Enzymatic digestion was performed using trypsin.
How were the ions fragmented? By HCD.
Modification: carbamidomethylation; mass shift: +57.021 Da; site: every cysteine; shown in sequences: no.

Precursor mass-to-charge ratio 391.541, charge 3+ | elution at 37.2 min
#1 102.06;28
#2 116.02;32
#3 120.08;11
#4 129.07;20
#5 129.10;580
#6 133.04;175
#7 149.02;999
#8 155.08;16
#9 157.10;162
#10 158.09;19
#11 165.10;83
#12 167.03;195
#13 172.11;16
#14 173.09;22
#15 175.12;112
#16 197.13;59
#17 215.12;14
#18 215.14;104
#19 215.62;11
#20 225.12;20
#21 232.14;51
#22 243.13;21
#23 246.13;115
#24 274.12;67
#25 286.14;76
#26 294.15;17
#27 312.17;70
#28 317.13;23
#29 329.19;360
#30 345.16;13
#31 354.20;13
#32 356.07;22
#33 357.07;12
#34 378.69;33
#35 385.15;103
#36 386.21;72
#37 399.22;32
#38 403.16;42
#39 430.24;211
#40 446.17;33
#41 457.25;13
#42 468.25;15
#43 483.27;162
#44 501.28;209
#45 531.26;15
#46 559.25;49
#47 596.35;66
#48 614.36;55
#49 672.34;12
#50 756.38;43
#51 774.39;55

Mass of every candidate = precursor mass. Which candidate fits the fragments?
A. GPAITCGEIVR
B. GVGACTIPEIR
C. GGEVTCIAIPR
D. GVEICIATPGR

The peptide is GVEICIATPGR (D). b and y ions with a match: 2 for A, 3 for B, 1 for C and 14 for D.

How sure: near certain, 99%
Fragment matches: 102.06 immonium E, 129.10 a2, 133.04 immonium C(cam), 155.08 int. PG, 157.10 b2, 158.09 y1-NH3, 165.10 y3 2+, 173.09 int. AT, 175.12 y1, 215.12 y2-NH3, 215.14 int. EI-CO, 215.62 y4 2+, 225.12 int. EI-H2O, 232.14 y2, 243.13 int. EI, 246.13 int. IC-CO, 274.12 int. IC, 286.14 b3, 312.17 y3-NH3, 329.19 y3, 345.16 int. CIA, 378.69 y7-H2O 2+, 385.15 int. EIC-H2O, 399.22 b4, 403.16 int. EIC, 430.24 y4, 483.27 y5-H2O, 501.28 y5, 531.26 a5, 559.25 b5, 596.35 y6-H2O, 614.36 y6, 672.34 b6, 756.38 y7-H2O, 774.39 y7